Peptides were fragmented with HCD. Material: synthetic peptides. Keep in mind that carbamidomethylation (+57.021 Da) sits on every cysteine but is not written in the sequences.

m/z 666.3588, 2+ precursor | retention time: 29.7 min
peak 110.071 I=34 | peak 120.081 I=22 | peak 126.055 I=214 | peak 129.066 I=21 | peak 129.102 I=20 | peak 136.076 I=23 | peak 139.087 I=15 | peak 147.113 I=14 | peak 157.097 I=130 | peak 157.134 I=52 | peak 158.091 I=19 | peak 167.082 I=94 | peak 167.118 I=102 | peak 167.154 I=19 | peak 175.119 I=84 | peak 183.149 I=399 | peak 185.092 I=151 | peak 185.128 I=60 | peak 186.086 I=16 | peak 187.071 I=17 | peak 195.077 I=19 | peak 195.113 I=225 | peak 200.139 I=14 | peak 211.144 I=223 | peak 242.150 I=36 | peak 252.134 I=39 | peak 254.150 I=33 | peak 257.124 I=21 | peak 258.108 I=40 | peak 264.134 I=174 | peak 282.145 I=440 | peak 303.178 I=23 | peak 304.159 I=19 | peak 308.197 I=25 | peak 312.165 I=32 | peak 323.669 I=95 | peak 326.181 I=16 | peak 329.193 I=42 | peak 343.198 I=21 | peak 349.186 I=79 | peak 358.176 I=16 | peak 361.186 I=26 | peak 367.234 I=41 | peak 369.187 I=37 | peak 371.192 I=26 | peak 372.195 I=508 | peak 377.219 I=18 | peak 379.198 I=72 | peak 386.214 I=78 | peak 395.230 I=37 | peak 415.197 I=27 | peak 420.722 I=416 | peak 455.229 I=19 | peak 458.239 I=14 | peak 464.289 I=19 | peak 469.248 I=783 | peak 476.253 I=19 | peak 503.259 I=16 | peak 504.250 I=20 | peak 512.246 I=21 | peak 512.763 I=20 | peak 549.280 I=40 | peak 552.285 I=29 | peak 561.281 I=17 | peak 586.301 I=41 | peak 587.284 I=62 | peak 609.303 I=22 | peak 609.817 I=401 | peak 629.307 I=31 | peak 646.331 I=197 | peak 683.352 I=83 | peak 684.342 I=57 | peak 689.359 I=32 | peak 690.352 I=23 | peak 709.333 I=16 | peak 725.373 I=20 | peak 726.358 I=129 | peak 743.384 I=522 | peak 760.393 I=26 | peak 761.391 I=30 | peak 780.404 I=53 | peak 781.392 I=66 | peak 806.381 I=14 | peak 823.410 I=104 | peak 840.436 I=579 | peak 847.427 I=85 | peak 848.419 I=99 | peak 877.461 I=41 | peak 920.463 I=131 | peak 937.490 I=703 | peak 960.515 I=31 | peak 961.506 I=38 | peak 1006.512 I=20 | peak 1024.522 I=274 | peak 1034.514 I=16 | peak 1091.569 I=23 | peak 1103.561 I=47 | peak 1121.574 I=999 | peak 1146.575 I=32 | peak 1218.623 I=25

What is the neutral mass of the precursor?
With 1.00728 as the proton mass, (m/z − 1.00728) × 2 = 1330.703 Da.

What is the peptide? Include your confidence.
IPPSPPPPYGPGR
Confidence: high, 99%
Other candidates: none

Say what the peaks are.
1121.57 y11; 469.25 y9^2+; 937.49 y9; 840.44 y8; 743.38 y7; 372.20 y7^2+; 282.15 internal PPS; 420.72 y8^2+; 609.82 y12^2+; 183.15 a2; 1024.52 y10; 195.11 internal PP; 211.14 b2; 646.33 y6; 264.13 internal PPS-H2O; 185.09 internal PS; 920.46 y9-NH3; 157.10 internal PS-CO; 726.36 y7-NH3; 823.41 y8-NH3; 167.12 internal PP-CO; 323.67 y6^2+; 167.08 internal PS-H2O; 175.12 y1; 386.21 y4; 379.20 internal PPSP; 1103.56 y11-H2O; 329.19 y3; 367.23 a4; 549.28 y5; 395.23 b4; 369.19 y4-NH3; 312.17 y3-NH3; 629.31 y6-NH3; 552.29 y11-H2O^2+; 415.20 internal PPYG; 1218.62 y12; 308.20 b3; 136.08 Imm-Y; 609.30 internal PPPPYG; 512.25 internal PPPYG; 1006.51 y10-H2O; 504.25 y10-NH3^2+; 512.76 y10^2+; 158.09 y1-NH3; 455.23 internal PPPY; 476.25 internal PPSPP; 377.22 b4-H2O; 358.18 internal PPY

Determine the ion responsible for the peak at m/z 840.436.
The identity of the m/z 840.436 peak is y8: the last 8 residues (PPPYGPGR), charge 1+.

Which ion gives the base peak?
At m/z 1121.574: y11, corresponding to the last 11 residues (PSPPPPYGPGR), charge 1+.